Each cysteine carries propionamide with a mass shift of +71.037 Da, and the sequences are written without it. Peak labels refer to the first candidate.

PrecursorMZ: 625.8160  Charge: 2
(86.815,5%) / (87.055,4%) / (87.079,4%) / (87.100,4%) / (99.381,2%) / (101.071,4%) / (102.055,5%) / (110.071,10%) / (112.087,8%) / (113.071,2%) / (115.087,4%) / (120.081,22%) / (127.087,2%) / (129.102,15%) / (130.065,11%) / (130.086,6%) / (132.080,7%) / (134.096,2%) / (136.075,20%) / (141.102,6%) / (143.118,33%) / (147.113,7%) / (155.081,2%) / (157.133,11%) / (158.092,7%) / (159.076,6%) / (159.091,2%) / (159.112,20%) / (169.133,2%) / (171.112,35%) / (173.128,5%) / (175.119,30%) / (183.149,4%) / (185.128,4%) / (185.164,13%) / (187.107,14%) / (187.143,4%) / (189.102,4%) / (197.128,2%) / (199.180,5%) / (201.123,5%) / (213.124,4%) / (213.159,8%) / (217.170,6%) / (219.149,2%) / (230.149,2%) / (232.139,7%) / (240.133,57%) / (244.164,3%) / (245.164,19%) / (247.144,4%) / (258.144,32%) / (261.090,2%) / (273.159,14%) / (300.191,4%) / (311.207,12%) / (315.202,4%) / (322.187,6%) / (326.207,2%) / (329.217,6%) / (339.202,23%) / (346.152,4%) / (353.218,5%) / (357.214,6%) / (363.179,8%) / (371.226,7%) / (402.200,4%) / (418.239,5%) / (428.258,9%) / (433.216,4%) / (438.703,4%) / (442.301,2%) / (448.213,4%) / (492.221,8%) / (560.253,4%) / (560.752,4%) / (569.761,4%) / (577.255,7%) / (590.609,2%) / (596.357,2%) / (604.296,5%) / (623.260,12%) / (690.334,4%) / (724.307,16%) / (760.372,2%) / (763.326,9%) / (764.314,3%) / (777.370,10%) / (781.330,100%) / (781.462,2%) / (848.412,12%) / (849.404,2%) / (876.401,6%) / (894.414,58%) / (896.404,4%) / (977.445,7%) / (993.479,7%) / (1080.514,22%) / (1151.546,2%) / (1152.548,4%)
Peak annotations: 175.119 y1 +R; 232.139 y2 +G; 363.179 y3 +M; 492.221 y4 +E; 623.260 y5 +M; 724.307 y6 +T; 781.330 y7 +G; 894.414 y8 +L; 993.479 y9 +V; 1080.514 y10 +S; 1151.546 y11 +A; 171.112 b2 +VA; 258.144 b3 +S; 357.214 b4 +V; 158.092 y1-17; 346.152 y3-17; 763.326 y7-18; 876.401 y8-18; 438.703 y8-18(2+); 240.133 b3-18; 339.202 b4-18; 143.118 a2; 230.149 a3; 329.217 a4; 159.076 int(AS); 159.112 int(SV-28); 185.164 int(VL-28); 187.107 int(SV); 213.159 int(VL); 261.090 int(ME); 300.191 int(SVL); 371.226 int(ASVL); 102.055 Imm-E; 112.087 Imm-R-17
Assignment: VASVLGTMEMGR
Match probability: 0.99
Alternatives: none
Modified residues: none
Monoisotopic mass: 1249.6159 Da
Precursor mass error: +1.3 ppm
Backbone bonds with an ion: 11 of 11
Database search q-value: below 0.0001
From protein: Aflatoxin B1 aldehyde reductase member 2 (AKR7A2, O43488)
Protein's organism: Homo sapiens

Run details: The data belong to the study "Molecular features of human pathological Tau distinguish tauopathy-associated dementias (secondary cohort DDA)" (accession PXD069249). Sample organism: Homo sapiens. Conditions of this sample: material: brain tissue, Brodmann area 39; extract: sarkosyl-insoluble fraction; clinical group: corticobasal degeneration. The proteins had been digested by trypsin. MS/MS on Q Exactive HF, fragmentation by HCD.